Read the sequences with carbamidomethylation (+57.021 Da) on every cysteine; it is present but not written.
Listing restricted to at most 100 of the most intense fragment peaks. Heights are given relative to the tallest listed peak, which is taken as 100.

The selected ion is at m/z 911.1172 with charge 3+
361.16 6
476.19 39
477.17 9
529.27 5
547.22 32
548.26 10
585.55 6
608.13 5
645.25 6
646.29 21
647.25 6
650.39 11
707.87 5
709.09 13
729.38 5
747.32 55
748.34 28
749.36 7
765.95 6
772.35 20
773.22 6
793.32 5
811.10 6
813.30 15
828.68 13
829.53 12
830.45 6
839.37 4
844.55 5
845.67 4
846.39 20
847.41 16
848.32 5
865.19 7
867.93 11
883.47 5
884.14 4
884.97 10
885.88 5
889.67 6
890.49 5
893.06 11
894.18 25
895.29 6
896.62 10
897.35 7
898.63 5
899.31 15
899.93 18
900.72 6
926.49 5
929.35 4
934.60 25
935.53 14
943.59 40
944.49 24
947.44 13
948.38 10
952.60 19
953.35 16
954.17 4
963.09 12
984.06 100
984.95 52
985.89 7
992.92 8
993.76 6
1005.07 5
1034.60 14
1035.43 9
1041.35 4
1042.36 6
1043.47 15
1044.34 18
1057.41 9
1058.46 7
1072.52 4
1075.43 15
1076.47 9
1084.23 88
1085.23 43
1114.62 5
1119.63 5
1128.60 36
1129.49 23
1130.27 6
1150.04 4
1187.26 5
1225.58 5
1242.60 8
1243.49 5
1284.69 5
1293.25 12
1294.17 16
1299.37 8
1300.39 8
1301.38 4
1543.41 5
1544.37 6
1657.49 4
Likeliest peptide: LPDATFSYFDAADELQTVTVADLTK (confidence 99%)
Modified residues: none; Calculated mass: 2730.3276 Da; Bond coverage: 14 of 24; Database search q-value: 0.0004; Precursor neutral mass: 2730.330 Da
Ions assigned:
361.16 → y3
476.19 → y4
477.17 → y4 13C
547.22 → y5
548.26 → y5 13C
645.25 → b6
646.29 → y6
647.25 → y6 13C
650.39 → b12²⁺ or y12-H2O²⁺
729.38 → y7-H2O
747.32 → y7
748.34 → y7 13C
772.35 → b14²⁺
828.68 → b15²⁺
846.39 → y8
893.06 → b16²⁺
929.35 → y9-H2O
934.60 → b17-H2O²⁺
943.59 → b17²⁺
947.44 → y9
948.38 → y9 13C
984.06 → b18-H2O²⁺
992.92 → b18²⁺
1034.60 → b19-H2O²⁺
1042.36 → b9
1043.47 → b19²⁺
1044.34 → y19²⁺
1057.41 → y10-H2O
1075.43 → y10
1076.47 → y10 13C
1084.23 → b20-H2O²⁺
1128.60 → b21²⁺
1242.60 → b23²⁺
1293.25 → b24²⁺
1299.37 → b12

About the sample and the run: The enzyme used for digestion was trypsin. The experiment used CID for fragmentation. Low-resolution MS/MS; allow 0.5 m/z on fragment masses.